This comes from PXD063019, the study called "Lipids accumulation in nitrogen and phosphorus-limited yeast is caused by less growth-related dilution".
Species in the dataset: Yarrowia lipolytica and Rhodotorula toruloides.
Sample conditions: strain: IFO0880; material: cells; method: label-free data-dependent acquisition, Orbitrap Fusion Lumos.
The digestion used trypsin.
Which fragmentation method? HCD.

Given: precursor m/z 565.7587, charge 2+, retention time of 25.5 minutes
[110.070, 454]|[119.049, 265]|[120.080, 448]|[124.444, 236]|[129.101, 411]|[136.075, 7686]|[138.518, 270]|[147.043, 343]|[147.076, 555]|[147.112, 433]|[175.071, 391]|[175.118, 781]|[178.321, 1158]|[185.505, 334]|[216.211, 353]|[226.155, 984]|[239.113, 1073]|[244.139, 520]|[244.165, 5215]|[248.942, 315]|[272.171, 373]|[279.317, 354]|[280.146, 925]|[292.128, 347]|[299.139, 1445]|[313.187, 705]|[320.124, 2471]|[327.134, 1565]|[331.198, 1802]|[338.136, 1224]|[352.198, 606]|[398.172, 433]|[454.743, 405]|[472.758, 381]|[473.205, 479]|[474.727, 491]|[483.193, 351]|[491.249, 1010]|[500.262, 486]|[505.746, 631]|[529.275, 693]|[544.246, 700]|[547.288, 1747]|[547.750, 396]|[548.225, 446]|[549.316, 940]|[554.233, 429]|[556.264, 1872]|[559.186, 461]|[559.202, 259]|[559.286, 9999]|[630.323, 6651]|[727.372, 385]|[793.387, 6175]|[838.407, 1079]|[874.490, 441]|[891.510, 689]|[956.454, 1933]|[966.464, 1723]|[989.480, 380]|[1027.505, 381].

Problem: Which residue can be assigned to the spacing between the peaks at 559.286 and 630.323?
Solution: Between the peaks lies a gap of 71.037, matching alanine (A), for which the residue mass is 71.037.

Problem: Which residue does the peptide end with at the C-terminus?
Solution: Arginine, R.

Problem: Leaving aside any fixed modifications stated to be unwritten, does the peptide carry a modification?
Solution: No reportable modification.

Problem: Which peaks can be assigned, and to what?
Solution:
| m/z | ion |
|---|---|
| 175.118 | y(1) |
| 559.286 | y(5) |
| 280.146 | y(5)^2+ |
| 630.323 | y(6) |
| 793.387 | y(7) |
| 956.454 | y(8) |
| 175.071 | b(2) |
| 338.136 | b(3) |
| 320.124 | b(3)-H2O |
| 483.193 | b(4)-H2O |
| 554.233 | b(5)-H2O |
| 147.076 | a(2) |
| 299.139 | internal YY-CO |
| 327.134 | internal YY |
| 398.172 | internal YYA |
| 136.075 | immonium Y |

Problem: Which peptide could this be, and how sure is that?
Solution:
- SSYYAPATDR: 0.99

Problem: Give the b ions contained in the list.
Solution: b2 and b3.

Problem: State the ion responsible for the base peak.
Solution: The m/z 559.286 peak is y(5), meaning the last 5 residues (PATDR), charge 1+.

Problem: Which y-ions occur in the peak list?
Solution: y1, y5, y6, y7 and y8.

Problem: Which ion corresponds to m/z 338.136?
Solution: m/z 338.136: b(3), the first 3 residues (SSY), charge 1+.